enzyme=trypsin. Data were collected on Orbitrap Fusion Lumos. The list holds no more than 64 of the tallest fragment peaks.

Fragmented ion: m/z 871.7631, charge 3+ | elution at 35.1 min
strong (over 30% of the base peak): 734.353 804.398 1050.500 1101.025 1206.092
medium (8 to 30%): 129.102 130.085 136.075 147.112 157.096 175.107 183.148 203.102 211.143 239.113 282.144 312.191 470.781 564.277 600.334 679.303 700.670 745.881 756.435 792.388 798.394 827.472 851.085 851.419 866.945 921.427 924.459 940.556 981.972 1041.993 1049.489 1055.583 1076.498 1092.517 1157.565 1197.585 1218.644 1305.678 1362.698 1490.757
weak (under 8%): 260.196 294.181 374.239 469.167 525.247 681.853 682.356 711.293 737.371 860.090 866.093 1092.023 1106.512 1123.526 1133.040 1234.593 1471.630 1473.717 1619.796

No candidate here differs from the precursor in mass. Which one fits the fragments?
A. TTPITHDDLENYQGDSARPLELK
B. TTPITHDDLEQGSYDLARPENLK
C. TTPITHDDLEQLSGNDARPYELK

TTPITHDDLEQGSYDLARPENLK, choice B. The b and y ions that match come to 14 for A, 25 for B and 16 for C.

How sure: confident, 99%
Fragment annotation: y1-H2O = 129.102, y1-NH3 = 130.085, imm. Y = 136.075, y1 = 147.112, a2 = 175.107, int. PI-CO = 183.148, b2 = 203.102, int. PI = 211.143, int. TH = 239.113, y2 = 260.196, b3-H2O = 282.144, int. TPI-H2O = 294.181, int. TPI = 312.191, y3 = 374.239, int. THDD = 469.167, y8^2 = 470.781, int. PITHD = 564.277, y5 = 600.334, int. PITHDD = 679.303, y12^2 = 681.853, y12^2 iso1 = 682.356, y13-NH3^2 = 737.371, y13^2 = 745.881, y6 = 756.435, y21^3 = 804.398, y7 = 827.472, parent-NH3^3 = 866.093, y15^2 = 866.945, y16^2 = 924.459, y8 = 940.556, y17^2 = 981.972, y18-NH3^2 = 1041.993, y18^2 = 1050.500, y9 = 1055.583, y19-H2O^2 = 1092.023, y19-NH3^2 = 1092.517, y19^2 = 1101.025, b10 = 1123.526, y20^2 = 1157.565, y21-NH3^2 = 1197.585, y21^2 = 1206.092, y10 = 1218.644, y11 = 1305.678, y12 = 1362.698, y13-NH3 = 1473.717, y13 = 1490.757, y14 = 1619.796